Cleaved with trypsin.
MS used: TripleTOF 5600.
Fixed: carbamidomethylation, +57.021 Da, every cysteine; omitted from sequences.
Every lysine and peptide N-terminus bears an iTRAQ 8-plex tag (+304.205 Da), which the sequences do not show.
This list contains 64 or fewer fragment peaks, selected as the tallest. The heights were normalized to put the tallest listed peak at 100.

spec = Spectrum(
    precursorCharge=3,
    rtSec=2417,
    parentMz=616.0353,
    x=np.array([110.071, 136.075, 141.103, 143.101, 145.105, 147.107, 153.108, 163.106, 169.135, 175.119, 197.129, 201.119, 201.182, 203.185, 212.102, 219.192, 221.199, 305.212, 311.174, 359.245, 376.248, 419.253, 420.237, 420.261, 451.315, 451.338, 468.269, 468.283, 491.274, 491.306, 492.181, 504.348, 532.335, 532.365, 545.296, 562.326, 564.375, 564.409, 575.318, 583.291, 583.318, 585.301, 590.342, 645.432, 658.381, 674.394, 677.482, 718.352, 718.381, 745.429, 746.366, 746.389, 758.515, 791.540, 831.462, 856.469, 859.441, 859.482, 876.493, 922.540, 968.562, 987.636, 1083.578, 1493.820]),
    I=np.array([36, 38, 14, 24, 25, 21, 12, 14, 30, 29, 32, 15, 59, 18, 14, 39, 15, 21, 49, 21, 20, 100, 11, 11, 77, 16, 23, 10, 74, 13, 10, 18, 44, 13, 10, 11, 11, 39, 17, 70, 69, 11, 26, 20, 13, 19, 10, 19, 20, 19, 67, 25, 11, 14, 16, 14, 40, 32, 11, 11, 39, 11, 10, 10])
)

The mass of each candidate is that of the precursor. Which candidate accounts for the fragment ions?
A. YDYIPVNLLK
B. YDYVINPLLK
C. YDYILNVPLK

Candidate A: YDYIPVNLLK. Matched b and y fragment ions: 8 for A, 5 for B and 6 for C.

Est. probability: 0.99
Peak identities: 451.315 is y_1+ | 564.409 is y_2+ | 677.482 is y_3+ | 791.540 is y_4+ | 987.636 is y_6+ | 468.269 is b_1+ | 583.291 is b_2+ | 746.366 is b_3+ | 859.441 is b_4+ | 718.381 is a_3+ | 136.075 is immonium Y | 305.212 is cleaved tag